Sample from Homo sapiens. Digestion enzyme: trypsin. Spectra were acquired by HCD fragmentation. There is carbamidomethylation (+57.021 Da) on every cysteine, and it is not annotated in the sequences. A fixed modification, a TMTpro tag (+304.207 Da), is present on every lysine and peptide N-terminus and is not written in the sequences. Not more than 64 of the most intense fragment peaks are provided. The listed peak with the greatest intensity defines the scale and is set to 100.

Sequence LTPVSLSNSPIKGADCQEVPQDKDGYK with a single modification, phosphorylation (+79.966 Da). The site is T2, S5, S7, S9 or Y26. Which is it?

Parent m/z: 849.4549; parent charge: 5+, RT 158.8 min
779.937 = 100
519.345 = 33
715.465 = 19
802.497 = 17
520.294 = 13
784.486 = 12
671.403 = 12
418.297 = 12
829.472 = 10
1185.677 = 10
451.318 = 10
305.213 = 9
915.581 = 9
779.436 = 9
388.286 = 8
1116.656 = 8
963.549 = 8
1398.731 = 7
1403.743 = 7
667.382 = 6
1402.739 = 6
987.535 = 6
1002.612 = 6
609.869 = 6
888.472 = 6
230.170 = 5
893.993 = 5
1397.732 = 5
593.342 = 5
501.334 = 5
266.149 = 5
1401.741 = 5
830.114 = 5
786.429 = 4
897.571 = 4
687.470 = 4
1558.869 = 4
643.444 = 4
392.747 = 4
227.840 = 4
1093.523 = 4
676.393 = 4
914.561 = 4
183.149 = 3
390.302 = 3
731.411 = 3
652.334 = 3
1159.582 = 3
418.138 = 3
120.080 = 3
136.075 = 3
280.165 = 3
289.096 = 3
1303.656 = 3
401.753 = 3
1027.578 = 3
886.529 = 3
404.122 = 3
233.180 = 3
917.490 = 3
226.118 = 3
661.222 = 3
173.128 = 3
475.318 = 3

Looking at b7 at 1002.612 and b8 at 1116.656, the match is with S9, not with S7. Putting the modification on S9 matches b5 at 802.497, b6 at 915.581 and b8 at 1116.656; putting it on S5 does not. It is S9, and not T2, that fits b2 at 519.345, b4 at 715.465 and b5 at 802.497. Site = S9; peptide = LTPVSLSNS(+79.97)PIKGADCQEVPQDKDGYK.

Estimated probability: 0.99
Ion assignments: 136.075: imm(Y); 226.118: int(PQ); 289.096: int(CQ); 305.213: cleaved tag; 390.302: a1; 404.122: int(DCQ); 418.138: int(CQE); 418.297: b1; 451.318: y1; 501.334: b2-H2O; 519.345: b2; 520.294: y8+++; 609.869: y5++; 643.444: int(PIK); 667.382: y6++; 671.403: y3; 676.393: int(QDK); 687.470: a4; 715.465: b4; 731.411: y7++; 779.937: y8++; 784.486: b5-H2O; 786.429: y4; 802.497: b5; 829.472: y9++; 886.529: int(PIKGAD); 888.472: int(PQDKD); 893.993: y10++; 897.571: b6-H2O; 914.561: b12-H3PO4++; 915.581: b6; 917.490: y16+++; 963.549: b12++; 987.535: y18+++; 1002.612: b7; 1027.578: b14++; 1116.656: b8; 1159.582: y15++; 1185.677: b9-H3PO4; 1558.869: y8